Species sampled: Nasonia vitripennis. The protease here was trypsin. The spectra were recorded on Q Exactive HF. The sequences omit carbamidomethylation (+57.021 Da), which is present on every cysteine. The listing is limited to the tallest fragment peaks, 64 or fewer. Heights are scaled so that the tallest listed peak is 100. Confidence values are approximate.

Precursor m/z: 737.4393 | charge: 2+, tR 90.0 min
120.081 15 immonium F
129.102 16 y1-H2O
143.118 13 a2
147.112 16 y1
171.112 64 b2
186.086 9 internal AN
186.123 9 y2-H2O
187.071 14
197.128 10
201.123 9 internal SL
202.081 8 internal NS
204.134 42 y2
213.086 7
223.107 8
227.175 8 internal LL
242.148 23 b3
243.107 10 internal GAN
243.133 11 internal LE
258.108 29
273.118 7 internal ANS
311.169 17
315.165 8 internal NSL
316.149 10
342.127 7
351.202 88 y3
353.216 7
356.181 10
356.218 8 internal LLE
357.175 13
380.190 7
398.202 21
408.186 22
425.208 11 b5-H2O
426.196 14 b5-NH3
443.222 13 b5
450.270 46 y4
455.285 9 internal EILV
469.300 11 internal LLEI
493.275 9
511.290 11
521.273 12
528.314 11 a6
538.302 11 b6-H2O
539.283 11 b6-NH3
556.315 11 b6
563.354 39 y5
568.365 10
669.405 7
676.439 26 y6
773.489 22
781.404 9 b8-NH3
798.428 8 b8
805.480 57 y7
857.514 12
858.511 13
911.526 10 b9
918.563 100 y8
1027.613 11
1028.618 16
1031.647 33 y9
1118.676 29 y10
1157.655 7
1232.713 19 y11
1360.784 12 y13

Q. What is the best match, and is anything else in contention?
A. LGANSLLEILVFGK [confident]

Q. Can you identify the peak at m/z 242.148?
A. Ion b3 is the peak at m/z 242.148: the first 3 residues (LGA), charge 1+.